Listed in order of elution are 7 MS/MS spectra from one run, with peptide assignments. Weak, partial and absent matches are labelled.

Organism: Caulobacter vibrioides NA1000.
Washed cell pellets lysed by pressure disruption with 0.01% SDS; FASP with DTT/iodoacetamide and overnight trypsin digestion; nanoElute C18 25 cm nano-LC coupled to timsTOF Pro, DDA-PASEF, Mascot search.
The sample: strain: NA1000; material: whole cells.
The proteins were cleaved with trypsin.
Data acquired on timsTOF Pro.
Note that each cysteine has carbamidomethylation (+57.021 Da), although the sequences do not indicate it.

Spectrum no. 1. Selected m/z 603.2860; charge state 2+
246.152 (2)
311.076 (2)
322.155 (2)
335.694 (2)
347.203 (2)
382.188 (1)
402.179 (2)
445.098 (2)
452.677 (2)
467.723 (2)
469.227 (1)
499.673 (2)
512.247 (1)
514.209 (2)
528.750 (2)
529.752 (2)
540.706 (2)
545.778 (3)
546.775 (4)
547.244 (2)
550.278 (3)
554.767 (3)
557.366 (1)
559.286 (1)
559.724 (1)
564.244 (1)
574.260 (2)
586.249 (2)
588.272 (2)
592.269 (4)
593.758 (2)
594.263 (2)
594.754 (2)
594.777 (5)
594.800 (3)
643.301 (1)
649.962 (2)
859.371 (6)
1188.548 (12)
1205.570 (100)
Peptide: DRFSHTDTAR
Assignment confidence: 90%
Taxon: Caulobacter vibrioides
Peak labels: 246.15 = y_2; 347.20 = y_3; 467.72 = y_8 2+; 545.78 = y_9 2+; 643.30 = b_5; 322.16 = b_5 2+; 859.37 = b_7; 402.18 = b_3-NH3; 594.78 = precursor-NH3 2+; 1205.57 = precursor

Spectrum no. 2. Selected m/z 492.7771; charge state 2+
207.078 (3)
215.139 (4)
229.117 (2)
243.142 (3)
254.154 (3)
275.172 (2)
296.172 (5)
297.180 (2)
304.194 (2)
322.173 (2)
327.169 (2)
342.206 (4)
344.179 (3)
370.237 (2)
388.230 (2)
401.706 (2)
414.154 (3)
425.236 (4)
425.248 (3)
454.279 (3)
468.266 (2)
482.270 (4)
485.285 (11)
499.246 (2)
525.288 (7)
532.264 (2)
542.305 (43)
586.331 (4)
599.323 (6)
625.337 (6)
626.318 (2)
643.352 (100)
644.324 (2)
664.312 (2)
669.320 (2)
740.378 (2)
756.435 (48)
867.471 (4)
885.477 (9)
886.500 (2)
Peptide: VEITGPVNR
Assignment confidence: 99%
Taxon: Caulobacter vibrioides
Peak labels: 388.23 = y_3; 485.29 = y_4; 243.14 = y_4 2+; 542.31 = y_5; 643.35 = y_6; 756.44 = y_7; 885.48 = y_8; 229.12 = b_2; 342.21 = b_3; 625.34 = y_6-H2O; 867.47 = y_8-H2O; 425.24 = b_4-H2O; 215.14 = int IT; 344.18 = int EIT

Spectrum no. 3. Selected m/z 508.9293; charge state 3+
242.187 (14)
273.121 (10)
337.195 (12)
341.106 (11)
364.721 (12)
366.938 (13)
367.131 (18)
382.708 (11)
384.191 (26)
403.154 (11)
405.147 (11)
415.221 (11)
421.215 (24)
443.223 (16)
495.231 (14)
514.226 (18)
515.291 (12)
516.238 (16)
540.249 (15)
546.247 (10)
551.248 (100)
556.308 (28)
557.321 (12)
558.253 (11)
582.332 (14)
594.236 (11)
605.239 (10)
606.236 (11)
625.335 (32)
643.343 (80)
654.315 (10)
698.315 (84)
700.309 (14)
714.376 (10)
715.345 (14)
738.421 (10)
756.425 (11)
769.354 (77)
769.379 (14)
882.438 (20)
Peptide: LKENASIAFMGDTK
Assignment confidence: 90%
Taxon: Caulobacter vibrioides
Peak labels: 551.25 = y_5; 698.32 = y_6; 769.35 = y_7; 882.44 = y_8; 242.19 = b_2; 556.31 = b_5; 643.34 = b_6; 756.43 = b_7; 625.34 = b_6-H2O; 738.42 = b_7-H2O; 273.12 = int NAS; 443.22 = int KENA

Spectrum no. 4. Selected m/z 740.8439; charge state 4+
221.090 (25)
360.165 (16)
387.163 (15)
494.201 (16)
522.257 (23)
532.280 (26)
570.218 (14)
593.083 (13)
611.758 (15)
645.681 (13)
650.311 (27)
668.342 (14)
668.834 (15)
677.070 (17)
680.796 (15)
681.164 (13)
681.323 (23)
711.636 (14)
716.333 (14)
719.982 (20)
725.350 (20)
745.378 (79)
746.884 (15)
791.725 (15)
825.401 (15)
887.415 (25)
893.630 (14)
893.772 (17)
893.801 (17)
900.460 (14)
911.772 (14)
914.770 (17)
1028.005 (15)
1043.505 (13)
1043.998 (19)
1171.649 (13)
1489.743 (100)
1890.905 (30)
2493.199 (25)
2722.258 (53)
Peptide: GYM(ox)TTIHSYTGDQPTLDTMHKDLYR
Assignment confidence: 60%
Could also be: other (40%)
Peak labels: 532.28 = y_8 2+; 1489.74 = y_12; 745.38 = y_12 2+; 1890.91 = y_16; 221.09 = b_2; 570.22 = b_5; 2722.26 = y_23-H2O

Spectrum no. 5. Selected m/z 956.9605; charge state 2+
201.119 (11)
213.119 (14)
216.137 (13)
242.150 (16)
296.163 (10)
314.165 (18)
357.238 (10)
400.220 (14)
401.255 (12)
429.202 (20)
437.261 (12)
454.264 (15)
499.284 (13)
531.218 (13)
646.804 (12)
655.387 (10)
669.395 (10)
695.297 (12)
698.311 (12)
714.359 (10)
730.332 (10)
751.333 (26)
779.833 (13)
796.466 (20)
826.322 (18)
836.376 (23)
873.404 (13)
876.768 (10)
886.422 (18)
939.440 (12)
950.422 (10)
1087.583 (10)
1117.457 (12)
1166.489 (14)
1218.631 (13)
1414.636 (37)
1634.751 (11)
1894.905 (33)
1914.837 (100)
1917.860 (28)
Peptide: AAVIGSPSLQYMNQM(ox)MR
Assignment confidence: 50%
Could also be: AAVIGSPSLQYMNQMM(ox)R (40%)
The site of the modification is ambiguous.
Taxon: Caulobacter vibrioides
Peak labels for the first candidate: 695.30 = y_5; 826.32 = y_6; 1117.46 = y_8; 1414.64 = y_11; 751.33 = y_12 2+; 779.83 = y_13 2+; 836.38 = y_14 2+; 242.15 = b_3; 499.28 = b_6; 796.47 = b_9; 1087.58 = b_11; 1218.63 = b_12

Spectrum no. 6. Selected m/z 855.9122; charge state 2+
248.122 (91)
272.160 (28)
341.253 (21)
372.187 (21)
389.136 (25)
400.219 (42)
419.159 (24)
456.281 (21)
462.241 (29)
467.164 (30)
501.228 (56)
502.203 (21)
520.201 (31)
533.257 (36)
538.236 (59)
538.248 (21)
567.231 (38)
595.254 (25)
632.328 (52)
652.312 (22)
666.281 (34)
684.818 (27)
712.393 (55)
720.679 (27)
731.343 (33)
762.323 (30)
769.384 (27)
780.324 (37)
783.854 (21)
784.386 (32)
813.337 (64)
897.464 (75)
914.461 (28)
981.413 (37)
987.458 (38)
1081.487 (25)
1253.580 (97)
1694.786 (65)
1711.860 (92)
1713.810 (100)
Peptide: LAAISQQWFGM(ox)DVTQ
Assignment confidence: 90%
Taxon: Caulobacter vibrioides
Peak labels: 248.12 = y_2; 813.34 = y_7; 456.28 = b_5; 712.39 = b_7; 981.41 = y_8-H2O

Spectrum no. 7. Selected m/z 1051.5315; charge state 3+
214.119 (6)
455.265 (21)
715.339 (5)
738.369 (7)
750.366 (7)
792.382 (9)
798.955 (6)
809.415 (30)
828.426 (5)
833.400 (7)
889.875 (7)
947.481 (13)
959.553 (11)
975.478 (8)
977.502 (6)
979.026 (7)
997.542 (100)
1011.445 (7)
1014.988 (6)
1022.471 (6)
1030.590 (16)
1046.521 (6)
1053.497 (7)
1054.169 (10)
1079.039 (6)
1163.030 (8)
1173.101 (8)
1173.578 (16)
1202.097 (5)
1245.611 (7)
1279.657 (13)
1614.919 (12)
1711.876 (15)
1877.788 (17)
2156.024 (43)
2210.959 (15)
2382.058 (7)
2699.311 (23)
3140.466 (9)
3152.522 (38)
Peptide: VNLQPADAPAFETSGPFGDQIPAGGDNLVVR
Assignment confidence: 90%
Taxon: Caulobacter vibrioides
Peak labels: 997.54 = y_10; 1711.88 = y_17; 1014.99 = y_20 2+; 214.12 = b_2; 455.27 = b_4; 738.37 = b_7; 809.42 = b_8; 977.50 = b_10; 2156.02 = b_21; 792.38 = b_8-NH3